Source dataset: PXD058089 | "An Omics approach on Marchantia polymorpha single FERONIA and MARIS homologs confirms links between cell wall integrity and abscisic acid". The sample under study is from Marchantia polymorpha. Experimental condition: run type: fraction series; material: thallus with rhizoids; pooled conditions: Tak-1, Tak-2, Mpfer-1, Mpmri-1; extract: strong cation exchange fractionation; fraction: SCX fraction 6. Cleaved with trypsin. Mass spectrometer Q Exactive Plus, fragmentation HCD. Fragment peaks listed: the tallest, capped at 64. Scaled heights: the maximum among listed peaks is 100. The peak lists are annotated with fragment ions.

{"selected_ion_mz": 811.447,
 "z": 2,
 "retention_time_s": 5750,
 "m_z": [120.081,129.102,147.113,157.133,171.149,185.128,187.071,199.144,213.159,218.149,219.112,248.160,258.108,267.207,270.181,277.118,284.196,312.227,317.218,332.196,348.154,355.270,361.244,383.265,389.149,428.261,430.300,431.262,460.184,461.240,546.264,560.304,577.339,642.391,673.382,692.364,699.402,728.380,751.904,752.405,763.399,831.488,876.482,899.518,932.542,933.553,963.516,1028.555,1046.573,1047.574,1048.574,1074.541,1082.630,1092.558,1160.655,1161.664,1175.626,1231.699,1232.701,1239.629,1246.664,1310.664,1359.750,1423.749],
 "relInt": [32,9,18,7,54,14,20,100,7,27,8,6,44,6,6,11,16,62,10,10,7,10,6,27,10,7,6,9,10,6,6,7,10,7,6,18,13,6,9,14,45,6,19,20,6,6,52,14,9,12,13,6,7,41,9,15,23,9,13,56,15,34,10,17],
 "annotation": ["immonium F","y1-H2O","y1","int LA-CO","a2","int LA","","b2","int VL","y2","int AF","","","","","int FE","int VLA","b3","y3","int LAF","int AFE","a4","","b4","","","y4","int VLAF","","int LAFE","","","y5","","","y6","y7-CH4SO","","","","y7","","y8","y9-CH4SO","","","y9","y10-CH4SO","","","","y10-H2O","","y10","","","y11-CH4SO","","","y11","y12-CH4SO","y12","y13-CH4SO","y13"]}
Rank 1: VVLAFESIADM(ox)LVAK
Confidence: very strong
Chemical formula: C74H124N16O22S; Explained intensity: 75%; Bond coverage: 13 of 14; Stretches of unproven order: none
Likely also present: DAAMALDTAVDALITK/2 at m/z 809.92, with b2 at 187.071 | y2 at 248.160 | b3 at 258.108 | y3 at 361.244 | b4 at 389.149 | b5 at 460.184 | y10 at 1046.573